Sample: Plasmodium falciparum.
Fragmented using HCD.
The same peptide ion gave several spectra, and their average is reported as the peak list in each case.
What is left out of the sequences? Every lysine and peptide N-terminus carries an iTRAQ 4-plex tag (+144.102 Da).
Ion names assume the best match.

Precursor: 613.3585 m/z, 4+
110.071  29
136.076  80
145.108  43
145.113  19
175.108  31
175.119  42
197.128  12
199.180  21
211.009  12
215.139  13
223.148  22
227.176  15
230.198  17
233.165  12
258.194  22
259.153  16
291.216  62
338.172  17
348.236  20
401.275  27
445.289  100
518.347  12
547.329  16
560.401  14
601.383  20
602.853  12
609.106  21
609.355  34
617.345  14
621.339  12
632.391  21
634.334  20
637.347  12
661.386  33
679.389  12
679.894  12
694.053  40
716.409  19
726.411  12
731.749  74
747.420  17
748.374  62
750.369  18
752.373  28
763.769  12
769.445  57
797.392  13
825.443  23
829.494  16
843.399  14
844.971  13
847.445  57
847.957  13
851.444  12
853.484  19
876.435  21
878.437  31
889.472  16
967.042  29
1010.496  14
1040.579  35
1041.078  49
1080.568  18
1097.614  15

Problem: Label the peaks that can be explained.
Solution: 136.076 = imm Y, 731.749 = y(16)³⁺, 1041.078 = y(15)²⁺ M+1, 145.108 = whole tag, 175.119 = y(1), 694.053 = y(15)³⁺, 1040.579 = y(15)²⁺, 609.355 = precursor-NH3⁴⁺ M+1, 661.386 = y(9)²⁺, 967.042 = y(14)²⁺, 401.275 = y(5)²⁺, 825.443 = b(12)²⁺, 258.194 = b(1), 632.391 = b(4), 609.106 = precursor-NH3⁴⁺, 853.484 = y(12)²⁺, 230.198 = a(1), 547.329 = y(7)²⁺, 889.472 = b(13)²⁺, 560.401 = y(3), 844.971 = y(12)-NH3²⁺, 518.347 = b(3), 679.894 = b(10)²⁺ M+1, 679.389 = b(10)²⁺

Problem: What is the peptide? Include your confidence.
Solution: ILFNLNNRVEYEQIIKR 99%

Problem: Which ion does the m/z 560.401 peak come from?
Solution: m/z 560.401 is due to y(3), that is, the last 3 residues (IKR), charge 1+.

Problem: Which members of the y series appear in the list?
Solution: y1, y3, y5, y7, y9, y12, y14, y15 and y16.